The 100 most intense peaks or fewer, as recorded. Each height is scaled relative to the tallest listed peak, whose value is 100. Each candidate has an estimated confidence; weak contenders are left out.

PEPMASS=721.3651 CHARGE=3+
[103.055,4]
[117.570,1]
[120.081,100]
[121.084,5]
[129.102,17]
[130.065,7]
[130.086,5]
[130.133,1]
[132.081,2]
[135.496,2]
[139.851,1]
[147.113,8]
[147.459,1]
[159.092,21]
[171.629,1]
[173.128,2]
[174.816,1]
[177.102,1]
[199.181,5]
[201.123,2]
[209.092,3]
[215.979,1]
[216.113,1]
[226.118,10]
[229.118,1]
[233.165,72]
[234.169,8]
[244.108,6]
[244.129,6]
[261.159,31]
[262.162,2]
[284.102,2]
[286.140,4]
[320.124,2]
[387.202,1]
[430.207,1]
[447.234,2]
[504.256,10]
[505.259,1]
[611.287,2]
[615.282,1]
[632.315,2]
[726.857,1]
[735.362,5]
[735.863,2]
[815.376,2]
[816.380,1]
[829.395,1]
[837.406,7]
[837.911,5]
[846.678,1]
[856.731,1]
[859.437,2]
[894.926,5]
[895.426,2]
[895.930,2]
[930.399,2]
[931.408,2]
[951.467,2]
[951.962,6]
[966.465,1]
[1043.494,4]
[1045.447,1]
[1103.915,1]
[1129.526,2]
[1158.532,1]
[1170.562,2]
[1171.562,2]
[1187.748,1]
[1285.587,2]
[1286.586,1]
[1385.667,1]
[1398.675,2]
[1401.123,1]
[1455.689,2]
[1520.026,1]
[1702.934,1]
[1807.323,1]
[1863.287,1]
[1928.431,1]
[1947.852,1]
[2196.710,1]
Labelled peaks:
120.081 imm F
121.084 imm F 13C
129.102 y1-H2O
130.086 y1-NH3
147.113 y1
159.092 imm W
201.123 internal ID-CO
216.113 internal GW-CO
229.118 internal ID
233.165 a2
234.169 a2 13C
244.108 internal GW
244.129 y2-NH3
261.159 b2
262.162 b2 13C
286.140 internal IDG
320.124 internal DGF
430.207 y3-NH3
447.234 y3
504.256 y4
505.259 y4 13C
611.287 internal PRNQD
615.282 y5-NH3
632.315 y5
726.857 y12-NH3++
735.362 y12++
735.863 y12++ 13C
837.406 y14++
837.911 y14++ 13C
859.437 y7
894.926 y15++
895.426 y15++ 13C
895.930 y15++ 13C2
951.467 b16++
Assignment: FLIDGFPRNQDNLQGWNK (99%)
Monoisotopic mass: 2161.0705 Da
Error: +1.4 ppm
Share of listed intensity explained: 77%
Backbone bonds with an ion: 10 of 17
Source protein: UMP-CMP kinase (Cmpk1, Q9DBP5)
Location: 89-106

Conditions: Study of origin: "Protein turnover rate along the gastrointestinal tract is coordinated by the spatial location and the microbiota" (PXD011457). Sampled organism(s): Mus musculus. Experimental condition: fraction: SAX fraction pH 3. Enzymatic digestion was performed using trypsin. MS/MS fragmentation: HCD.